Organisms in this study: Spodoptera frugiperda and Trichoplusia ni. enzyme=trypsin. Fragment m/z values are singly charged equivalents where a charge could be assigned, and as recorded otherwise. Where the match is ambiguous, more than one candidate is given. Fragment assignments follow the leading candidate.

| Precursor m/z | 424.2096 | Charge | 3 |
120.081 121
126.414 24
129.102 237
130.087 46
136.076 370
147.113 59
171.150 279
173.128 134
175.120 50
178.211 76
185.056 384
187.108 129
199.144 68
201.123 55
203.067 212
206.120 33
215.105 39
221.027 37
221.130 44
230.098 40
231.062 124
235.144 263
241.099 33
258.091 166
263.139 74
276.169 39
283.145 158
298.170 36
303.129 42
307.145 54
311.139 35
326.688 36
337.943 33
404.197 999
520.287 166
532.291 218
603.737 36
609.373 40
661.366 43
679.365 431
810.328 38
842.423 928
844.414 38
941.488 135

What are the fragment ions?
y1+ +K (147.113), y2+ +C[Carbamidomethyl] (307.145), y3+ +P (404.197), y4+ +K (532.291), y5+ +F (679.365), y6+ +Y (842.423), y7+ +V (941.488), b2+ +DD (231.062), y1-H2O+ (129.102), y1-NH3+ (130.087), a2+ (203.067), internal VV-CO (171.150), internal DV-CO (187.108), internal VV (199.144), internal DV (215.105), internal PC[Carbamidomethyl]-CO (230.098), internal VY-CO (235.144), internal PC[Carbamidomethyl] (258.091), internal VY (263.139), internal FK (276.169), internal YF-CO (283.145), internal YF (311.139), immonium F (120.081), immonium Y (136.076)

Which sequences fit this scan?
#1 DDVVYFKPC[Carbamidomethyl]K | 99%